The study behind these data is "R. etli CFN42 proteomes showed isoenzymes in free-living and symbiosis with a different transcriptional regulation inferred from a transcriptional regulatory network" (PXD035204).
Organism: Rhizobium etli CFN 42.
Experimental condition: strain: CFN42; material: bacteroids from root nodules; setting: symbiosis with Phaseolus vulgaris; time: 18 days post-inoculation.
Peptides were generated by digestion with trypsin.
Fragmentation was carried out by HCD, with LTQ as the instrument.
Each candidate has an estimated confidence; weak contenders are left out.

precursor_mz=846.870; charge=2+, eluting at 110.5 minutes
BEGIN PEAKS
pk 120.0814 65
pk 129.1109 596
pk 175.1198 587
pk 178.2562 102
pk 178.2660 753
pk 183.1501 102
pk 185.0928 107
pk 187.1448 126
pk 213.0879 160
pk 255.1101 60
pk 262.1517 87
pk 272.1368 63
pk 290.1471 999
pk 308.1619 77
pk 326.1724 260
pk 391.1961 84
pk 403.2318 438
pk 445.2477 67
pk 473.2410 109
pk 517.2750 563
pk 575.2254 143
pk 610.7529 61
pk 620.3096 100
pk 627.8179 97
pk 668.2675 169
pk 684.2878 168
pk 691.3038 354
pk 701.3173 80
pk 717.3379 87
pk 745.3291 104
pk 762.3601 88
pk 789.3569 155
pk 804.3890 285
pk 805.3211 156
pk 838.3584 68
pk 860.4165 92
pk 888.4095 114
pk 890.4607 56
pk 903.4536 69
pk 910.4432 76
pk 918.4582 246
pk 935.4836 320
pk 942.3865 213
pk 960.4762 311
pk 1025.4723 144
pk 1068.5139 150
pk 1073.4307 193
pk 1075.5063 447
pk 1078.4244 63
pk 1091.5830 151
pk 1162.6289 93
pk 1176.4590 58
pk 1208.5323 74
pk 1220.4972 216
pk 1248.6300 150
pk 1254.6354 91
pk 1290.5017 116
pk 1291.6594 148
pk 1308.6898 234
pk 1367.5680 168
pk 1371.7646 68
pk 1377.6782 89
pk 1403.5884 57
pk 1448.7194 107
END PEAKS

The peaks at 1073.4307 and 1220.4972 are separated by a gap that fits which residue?
The residue matching the gap of 147.0665 is phenylalanine (F), residue mass 147.0684.

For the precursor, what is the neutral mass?
1691.725 Da, which is the difference m/z − 1.00728 multiplied by 2.

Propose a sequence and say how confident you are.
#1 DPIFFMHHC(+47.98)NIDR | high, 90%

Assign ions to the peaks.
* 290.15 = y2
* 175.12 = y1
* 517.28 = y4
* 403.23 = y3
* 326.17 = b3
* 1220.50 = y9
* 942.39 = y7
* 1073.43 = y8
* 668.27 = y5
* 1367.57 = y10
* 684.29 = y10++
* 213.09 = b2
* 805.32 = y6
* 789.36 = y12++
* 1025.47 = b8
* 1290.50 = b10
* 888.41 = b7
* 473.24 = b4
* 185.09 = a2
* 620.31 = b5
* 860.42 = a7
* 308.16 = b3-H2O
* 838.36 = prec-NH3++
* 445.25 = a4
* 120.08 = Imm-F
* 272.14 = y2-H2O
* 610.75 = y9++
* 1176.46 = b9
* 1403.59 = b11

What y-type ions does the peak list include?
y1, y2, y3, y4, y5, y6, y7, y8, y9, y10 and y12.

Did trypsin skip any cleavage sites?
Count: 0.

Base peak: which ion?
mz=290.1471; ion=y2; description=the last 2 residues (DR), charge 1+